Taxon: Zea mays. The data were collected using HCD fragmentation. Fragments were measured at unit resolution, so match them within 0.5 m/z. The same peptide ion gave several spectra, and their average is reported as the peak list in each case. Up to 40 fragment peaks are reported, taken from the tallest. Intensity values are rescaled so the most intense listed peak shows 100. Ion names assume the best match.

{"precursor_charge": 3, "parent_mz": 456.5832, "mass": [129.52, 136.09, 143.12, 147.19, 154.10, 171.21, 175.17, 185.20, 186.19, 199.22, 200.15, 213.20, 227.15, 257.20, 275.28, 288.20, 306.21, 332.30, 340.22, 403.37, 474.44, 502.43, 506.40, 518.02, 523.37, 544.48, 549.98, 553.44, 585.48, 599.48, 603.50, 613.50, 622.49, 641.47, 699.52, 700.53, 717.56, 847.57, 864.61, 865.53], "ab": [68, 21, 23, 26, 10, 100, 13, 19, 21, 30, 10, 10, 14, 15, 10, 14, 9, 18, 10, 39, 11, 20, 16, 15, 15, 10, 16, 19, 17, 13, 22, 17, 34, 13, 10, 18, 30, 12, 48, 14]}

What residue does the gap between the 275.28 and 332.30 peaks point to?
Observed difference: 57.02. Matching residue: glycine (G). Residue mass: 57.02.

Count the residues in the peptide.
The peptide is 13 residues long.

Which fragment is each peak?
147.19 → y1
171.21 → a2
199.22 → b2
275.28 → y2
332.30 → y3
403.37 → y4
474.44 → b9-H2O^2
502.43 → y5
506.40 → y9^2
549.98 → y10^2
585.48 → y11^2 or y6-H2O
603.50 → y6
699.52 → y7-H2O
700.53 → y7-NH3
717.56 → y7
847.57 → y8-NH3
864.61 → y8
865.53 → y8 isotope

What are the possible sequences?
VVASM(ox)FNTVAGKK, probability 0.99

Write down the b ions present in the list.
b2.

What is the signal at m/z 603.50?
The ion observed at m/z 603.50 is y6. It represents the last 6 residues (TVAGKK), charge 1+.

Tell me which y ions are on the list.
y1, y2, y3, y4, y5, y6, y7, y8, y9 and y10.

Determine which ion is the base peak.
The annotation at m/z 171.21 is a2, which stands for the first 2 residues (VV), charge 1+, minus CO.